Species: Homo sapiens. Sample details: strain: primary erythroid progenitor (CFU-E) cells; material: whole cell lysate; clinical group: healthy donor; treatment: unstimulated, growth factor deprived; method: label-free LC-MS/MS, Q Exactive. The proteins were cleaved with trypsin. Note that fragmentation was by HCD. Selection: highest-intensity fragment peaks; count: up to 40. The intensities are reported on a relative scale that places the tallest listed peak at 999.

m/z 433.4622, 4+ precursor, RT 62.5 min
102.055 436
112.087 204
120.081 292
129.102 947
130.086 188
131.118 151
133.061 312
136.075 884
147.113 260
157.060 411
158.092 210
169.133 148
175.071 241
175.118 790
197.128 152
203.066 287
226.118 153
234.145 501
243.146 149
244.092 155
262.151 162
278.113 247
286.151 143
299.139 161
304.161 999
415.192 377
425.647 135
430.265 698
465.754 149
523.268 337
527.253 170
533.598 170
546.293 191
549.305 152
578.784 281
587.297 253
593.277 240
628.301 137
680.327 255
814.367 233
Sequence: DQKADQDRLDLEER
Reliability: 0.99
Formula: C69H115N23O29; Precursor mass error: -2.0 ppm; Intensity explained: 42%; Source protein: Structural maintenance of chromosomes protein 1A (SMC1A, Q14683); Residues: 399-412; Taxon: Homo sapiens; Measured neutral mass: 1729.820 Da
Peak identities:
102.055 436 immonium E
112.087 204 immonium R-17
120.081 292 ?
129.102 947 ?
130.086 188 ?
131.118 151 ?
133.061 312 ?
136.075 884 ?
147.113 260 ?
157.060 411 ?
158.092 210 y1-17
169.133 148 ?
175.071 241 ?
175.118 790 y1
197.128 152 ?
203.066 287 ?
226.118 153 ?
234.145 501 ?
243.146 149 ?
244.092 155 b2
262.151 162 ?
278.113 247 ?
286.151 143 y2-18
299.139 161 ?
304.161 999 y2
415.192 377 y3-18
425.647 135 ?
430.265 698 ?
465.754 149 y7^2
523.268 337 y8^2
527.253 170 b9-17^2
533.598 170 ?
546.293 191 y4
549.305 152 ?
578.784 281 y9-17^2
587.297 253 y9^2
593.277 240 b10^2
628.301 137 ?
680.327 255 y11^2
814.367 233 ?